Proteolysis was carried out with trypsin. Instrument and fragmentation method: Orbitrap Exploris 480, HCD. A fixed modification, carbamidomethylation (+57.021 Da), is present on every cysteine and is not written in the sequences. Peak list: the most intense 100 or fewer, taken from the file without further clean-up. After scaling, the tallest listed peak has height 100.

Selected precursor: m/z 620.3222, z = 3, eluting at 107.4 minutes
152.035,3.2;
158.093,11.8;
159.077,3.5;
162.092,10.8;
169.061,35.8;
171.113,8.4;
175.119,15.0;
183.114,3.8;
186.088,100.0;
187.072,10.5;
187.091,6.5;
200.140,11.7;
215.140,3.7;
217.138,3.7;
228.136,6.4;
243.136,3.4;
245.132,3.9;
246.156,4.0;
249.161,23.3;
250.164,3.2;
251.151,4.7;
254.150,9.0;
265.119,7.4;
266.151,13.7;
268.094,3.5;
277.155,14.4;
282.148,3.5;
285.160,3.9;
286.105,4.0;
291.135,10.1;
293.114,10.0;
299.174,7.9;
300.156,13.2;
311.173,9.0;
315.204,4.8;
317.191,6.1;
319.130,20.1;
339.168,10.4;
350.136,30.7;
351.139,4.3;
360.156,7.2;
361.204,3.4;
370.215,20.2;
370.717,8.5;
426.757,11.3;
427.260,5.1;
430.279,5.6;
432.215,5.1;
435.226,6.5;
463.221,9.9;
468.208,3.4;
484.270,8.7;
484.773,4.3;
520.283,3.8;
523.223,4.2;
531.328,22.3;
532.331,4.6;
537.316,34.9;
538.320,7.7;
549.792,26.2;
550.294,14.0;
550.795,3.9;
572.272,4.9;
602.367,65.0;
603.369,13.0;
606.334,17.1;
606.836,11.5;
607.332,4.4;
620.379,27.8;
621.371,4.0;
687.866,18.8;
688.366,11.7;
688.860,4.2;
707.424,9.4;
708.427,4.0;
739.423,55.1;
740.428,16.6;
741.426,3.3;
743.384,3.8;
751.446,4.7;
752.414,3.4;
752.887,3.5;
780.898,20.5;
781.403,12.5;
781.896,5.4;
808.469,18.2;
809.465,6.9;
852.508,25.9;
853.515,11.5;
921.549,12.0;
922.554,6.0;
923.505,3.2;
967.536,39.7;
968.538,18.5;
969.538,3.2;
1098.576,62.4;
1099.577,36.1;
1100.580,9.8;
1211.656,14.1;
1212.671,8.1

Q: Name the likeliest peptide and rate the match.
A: ANLGEYIMDLHATLAAR
Estimated confidence: 0.99
Lower-ranked matches: none close

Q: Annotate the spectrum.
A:
ion	m/z
y1	175.119
y2	246.156
y3	317.191
y4	430.279
y5	531.328
y6	602.367
y7	739.423
y7²⁺	370.215
y8	852.508
y8²⁺	426.757
y9	967.536
y9²⁺	484.270
y10	1098.576
y10²⁺	549.792
y11	1211.656
y11²⁺	606.334
y12²⁺	687.866
y14²⁺	780.898
b2	186.088
b3	299.174
b2-NH3	169.061
b3-NH3	282.148
b4-NH3	339.168
b5-NH3	468.208
a2	158.093
GE-CO internal	159.077
LG internal	171.113
GE internal	187.072
NL-CO internal	200.140
TL internal	215.140
IM-CO internal	217.138
NL internal	228.136
IM internal	245.132
YI-CO internal	249.161
LH internal	251.151
EY-CO internal	265.119
YI internal	277.155
EY internal	293.114
LGE internal	300.156
GEY internal	350.136
LGEY internal	463.221
YIMD internal	523.223
b2 isotope	187.091
YI-CO internal isotope	250.164
GEY internal isotope	351.139
y7²⁺ isotope	370.717
y8²⁺ isotope	427.260
y9²⁺ isotope	484.773
y5 isotope	532.331
y10²⁺ isotope	550.294
y10²⁺ 2nd isotope	550.795
y6 isotope	603.369
y11²⁺ isotope	606.836
y11²⁺ 2nd isotope	607.332
y12²⁺ isotope	688.366
y7 isotope	740.428
y7 2nd isotope	741.426
y14²⁺ isotope	781.403
y8 isotope	853.515
y9 isotope	968.538
y9 2nd isotope	969.538
y10 isotope	1099.577
y10 2nd isotope	1100.580